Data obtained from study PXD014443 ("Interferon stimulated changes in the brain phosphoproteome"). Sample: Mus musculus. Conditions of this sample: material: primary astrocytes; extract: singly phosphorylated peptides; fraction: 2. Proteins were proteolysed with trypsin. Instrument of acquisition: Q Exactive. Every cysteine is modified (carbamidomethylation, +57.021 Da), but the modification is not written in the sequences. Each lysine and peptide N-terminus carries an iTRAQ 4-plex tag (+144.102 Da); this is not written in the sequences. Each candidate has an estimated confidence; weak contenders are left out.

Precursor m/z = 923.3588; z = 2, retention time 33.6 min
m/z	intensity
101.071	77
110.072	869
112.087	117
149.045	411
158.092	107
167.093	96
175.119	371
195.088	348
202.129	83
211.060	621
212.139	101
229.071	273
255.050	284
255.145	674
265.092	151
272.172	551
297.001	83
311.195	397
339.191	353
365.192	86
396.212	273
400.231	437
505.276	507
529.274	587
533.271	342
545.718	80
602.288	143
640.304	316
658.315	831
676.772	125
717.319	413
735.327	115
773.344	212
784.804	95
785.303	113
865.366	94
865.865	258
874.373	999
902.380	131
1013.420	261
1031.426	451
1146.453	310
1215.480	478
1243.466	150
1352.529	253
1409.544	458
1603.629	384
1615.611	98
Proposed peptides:
1. GHGHS[Phospho]DEEDEEQPR	firm
Modifications: phosphorylation on S5 | Formula: C67[13C]3H105N23[15N]O33P | Theoretical neutral mass: 1844.7084 Da | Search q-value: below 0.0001 | Species: Mus musculus
Peak annotations: y1 at 175.119 | y2 at 272.172 | y3 at 400.231 | y4 at 529.274 | y5 at 658.315 | y6 at 773.344 | y7 at 902.380 | y8 at 1031.426 | y9 at 1146.453 | b1 at 202.129 | b2 at 339.191 | b3 at 396.212 | b4 at 533.271 | y1-NH3 at 158.092 | y2-NH3 at 255.145 | y5-H2O at 640.304 | y8-H2O at 1013.420 | y10-H3PO4 at 1215.480 | y11-H3PO4 at 1352.529 | y11-H3PO4++ at 676.772 | y12-H3PO4 at 1409.544 | b5-H3PO4 at 602.288 | b6-H3PO4 at 717.319 | b9-H3PO4++ at 545.718 | a2 at 311.195 | a4 at 505.276 | prec-H3PO4++ at 874.373 | int HG-CO at 167.093 | int HG at 195.088 | Q immonium at 101.071 | H immonium at 110.072 | R-NH3 immonium at 112.087